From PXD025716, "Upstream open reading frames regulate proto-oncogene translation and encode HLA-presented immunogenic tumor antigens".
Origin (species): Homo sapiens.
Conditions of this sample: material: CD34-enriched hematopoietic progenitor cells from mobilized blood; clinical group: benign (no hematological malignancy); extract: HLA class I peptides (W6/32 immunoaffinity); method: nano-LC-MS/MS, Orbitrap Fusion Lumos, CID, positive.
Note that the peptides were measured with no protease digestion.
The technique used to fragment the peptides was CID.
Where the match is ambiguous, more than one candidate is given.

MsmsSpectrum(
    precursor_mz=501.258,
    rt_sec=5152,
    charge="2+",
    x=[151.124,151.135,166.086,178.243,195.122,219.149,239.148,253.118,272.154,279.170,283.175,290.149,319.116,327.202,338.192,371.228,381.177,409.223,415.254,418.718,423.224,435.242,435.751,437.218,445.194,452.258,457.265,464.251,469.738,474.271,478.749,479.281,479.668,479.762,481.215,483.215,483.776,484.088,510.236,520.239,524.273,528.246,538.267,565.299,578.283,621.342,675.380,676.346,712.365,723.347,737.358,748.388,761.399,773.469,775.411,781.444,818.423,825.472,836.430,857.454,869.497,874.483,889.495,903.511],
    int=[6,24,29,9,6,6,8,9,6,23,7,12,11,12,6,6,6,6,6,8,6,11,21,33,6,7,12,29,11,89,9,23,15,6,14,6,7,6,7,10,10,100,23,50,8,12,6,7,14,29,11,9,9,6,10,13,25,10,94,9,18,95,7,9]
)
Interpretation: AAFFTGQIF
Conf.: high
Monoisotopic mass: 1000.5018 Da
Matched intensity: 33%
Backbone bonds with an ion: 5 of 8
From protein: Krev interaction trapped protein 1 (KRIT1, O00522)
Taxon: Homo sapiens
Precursor neutral mass: 1000.501 Da
Residues whose order the peaks leave open: A1-F3, G6-Q7
Peak assignments:
y1+	166.09
y2+	279.17
b3+	290.15
a4+	409.22
b4+	437.22
y4+	464.25
b5+	538.27
y5+	565.30
y6+	712.37
b7+	723.35
b8-H2O+	818.42
b8+	836.43